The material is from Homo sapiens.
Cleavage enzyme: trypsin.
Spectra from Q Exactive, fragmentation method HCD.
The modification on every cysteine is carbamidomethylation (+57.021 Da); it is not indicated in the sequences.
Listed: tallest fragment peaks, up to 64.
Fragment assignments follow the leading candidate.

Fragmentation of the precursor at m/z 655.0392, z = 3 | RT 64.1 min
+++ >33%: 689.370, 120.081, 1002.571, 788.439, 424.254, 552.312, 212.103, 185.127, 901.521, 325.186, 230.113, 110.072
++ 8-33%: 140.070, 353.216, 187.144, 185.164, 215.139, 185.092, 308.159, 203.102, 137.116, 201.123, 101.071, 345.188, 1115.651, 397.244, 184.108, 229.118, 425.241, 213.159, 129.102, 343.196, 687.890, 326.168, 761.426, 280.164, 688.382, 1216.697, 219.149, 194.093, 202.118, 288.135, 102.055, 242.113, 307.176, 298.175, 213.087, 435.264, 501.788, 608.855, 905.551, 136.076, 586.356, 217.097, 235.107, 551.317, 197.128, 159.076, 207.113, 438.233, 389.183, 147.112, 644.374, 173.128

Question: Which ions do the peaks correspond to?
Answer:
185.127  y1
353.216  y3
424.254  y4
552.312  y5
689.370  y6
345.188  y6++
788.439  y7
901.521  y8
1002.571  y9
501.788  y9++
1115.651  y10
1216.697  y11
608.855  y11++
644.374  y12++
687.890  y13++
761.426  y14++
230.113  b2
343.196  b3
212.103  b2-H2O
213.087  b2-NH3
325.186  b3-H2O
326.168  b3-NH3
425.241  b4-NH3
101.071  a1
202.118  a2
159.076  SA internal
185.164  LV-CO internal
187.144  TL-CO internal
197.128  TL-H2O internal
207.113  FS-CO internal
213.159  LV internal
215.139  TL internal
217.097  FS-H2O internal
235.107  FS internal
110.072  imm(H)
120.081  imm(F)

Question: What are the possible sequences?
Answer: QTLVFSATLTLVHQAPAR(+10.01)
ID confidence: 99%